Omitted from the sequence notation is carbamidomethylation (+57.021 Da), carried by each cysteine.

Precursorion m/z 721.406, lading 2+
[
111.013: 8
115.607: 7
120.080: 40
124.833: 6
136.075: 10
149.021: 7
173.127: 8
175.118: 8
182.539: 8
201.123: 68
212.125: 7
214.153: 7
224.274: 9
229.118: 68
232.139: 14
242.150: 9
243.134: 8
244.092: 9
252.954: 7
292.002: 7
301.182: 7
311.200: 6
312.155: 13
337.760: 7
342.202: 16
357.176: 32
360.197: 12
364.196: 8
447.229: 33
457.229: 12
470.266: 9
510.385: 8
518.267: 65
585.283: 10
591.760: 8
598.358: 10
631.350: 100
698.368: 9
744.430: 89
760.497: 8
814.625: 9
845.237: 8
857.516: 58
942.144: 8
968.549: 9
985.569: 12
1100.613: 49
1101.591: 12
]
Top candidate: DLLDQLIIASQGR - 0.99
Theoretical neutral mass: 1440.7936 Da
Explained intensity: 73%
Protein's organism: Dictyostelium discoideum
Measured neutral mass: 1440.797 Da
Order taken from the database: D1-L2
Peak annotations: {"y1": 175.118, "a2": 201.123, "internal-QL-CO": 214.153, "b2": 229.118, "y2": 232.139, "internal-QL": 242.150, "internal-DQ": 244.092, "b3": 342.202, "internal-LDQ": 357.176, "y3": 360.197, "y4": 447.229, "b4": 457.229, "y5": 518.267, "b5": 585.283, "y6": 631.350, "b6": 698.368, "y7": 744.430, "y8": 857.516, "y9-NH3": 968.549, "y9": 985.569, "y10": 1100.613}

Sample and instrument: Species in the dataset: Dictyostelium discoideum and Salmonella enterica subsp. enterica serovar Typhimurium str. 14028S. Conditions of this sample: fraction: gel slice 5. Cleavage enzyme: trypsin. Fragmentation was carried out by HCD, with Q Exactive as the instrument.